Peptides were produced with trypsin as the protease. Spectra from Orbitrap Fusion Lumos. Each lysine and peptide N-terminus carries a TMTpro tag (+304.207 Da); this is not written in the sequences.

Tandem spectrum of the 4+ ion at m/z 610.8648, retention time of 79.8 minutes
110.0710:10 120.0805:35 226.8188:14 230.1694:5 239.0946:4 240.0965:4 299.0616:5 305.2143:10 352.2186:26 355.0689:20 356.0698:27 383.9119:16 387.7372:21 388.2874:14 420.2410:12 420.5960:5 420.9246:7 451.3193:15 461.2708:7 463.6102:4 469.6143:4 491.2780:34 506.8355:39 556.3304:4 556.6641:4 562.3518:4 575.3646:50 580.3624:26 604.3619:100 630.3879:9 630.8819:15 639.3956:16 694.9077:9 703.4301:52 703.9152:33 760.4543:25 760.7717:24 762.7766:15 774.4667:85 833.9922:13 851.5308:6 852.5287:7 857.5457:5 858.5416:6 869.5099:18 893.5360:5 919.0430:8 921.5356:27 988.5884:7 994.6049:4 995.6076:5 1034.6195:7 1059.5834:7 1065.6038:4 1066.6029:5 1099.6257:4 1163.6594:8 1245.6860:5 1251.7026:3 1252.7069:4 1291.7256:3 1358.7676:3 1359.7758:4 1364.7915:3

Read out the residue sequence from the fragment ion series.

The precursor at m/z 610.8648, charge 4+, has a neutral mass of 2439.430 Da.

b series, read from the N-terminus, starting from a proton (1.007):
b1 420.2410: +419.2337 = D with the terminal +304.21
b2 491.2780: +71.0370 = A
b3 604.3619: +113.0839 = L/I
b4 703.4301: +99.0682 = V
b5 774.4667: +71.0366 = A
b6 921.5356: +147.0689 = F
b7 1034.6195: +113.0839 = L/I
b8 1163.6594: +129.0399 = E
b9 1291.7256: +128.0662 = Q
What remains between the final b ion and the whole peptide (MH+, less water)? 1130.70 = an unresolved gap

The steps fix DALVAFLEQ<1130.70>, where a mass stands for residues that they leave open. I and L are not distinguished.

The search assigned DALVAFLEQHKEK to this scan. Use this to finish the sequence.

Gap 1130.70 -> HK[TMTpro]EK[TMTpro] (1130.706)
Its calculated mass is 2439.431 Da, and the precursor gives 2439.430.

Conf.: 99%
Peak assignments: 604.3619 -> b(3), 774.4667 -> b(5), 703.4301 -> b(4), 575.3646 -> y(4)²⁺, 506.8355 -> y(3)²⁺, 120.0805 -> imm F, 491.2780 -> b(2), 703.9152 -> y(6)²⁺, 921.5356 -> b(6), 580.3624 -> y(2), 760.4543 -> y(7)²⁺, 869.5099 -> y(9)²⁺, 639.3956 -> y(5)²⁺, 383.9119 -> y(4)³⁺, 451.3193 -> y(1), 630.8819 -> y(5)-NH3²⁺, 833.9922 -> y(8)²⁺, 420.2410 -> b(1), 305.2143 -> cleaved tag, 110.0710 -> imm H, 694.9077 -> y(6)-H2O²⁺, 630.3879 -> y(5)-H2O²⁺, 919.0430 -> y(10)²⁺, 1163.6594 -> b(8), 1034.6195 -> b(7), 893.5360 -> a(6), 562.3518 -> y(2)-H2O, 469.6143 -> y(6)³⁺, 556.6641 -> y(8)³⁺ iso1, 556.3304 -> y(8)³⁺, 1291.7256 -> b(9)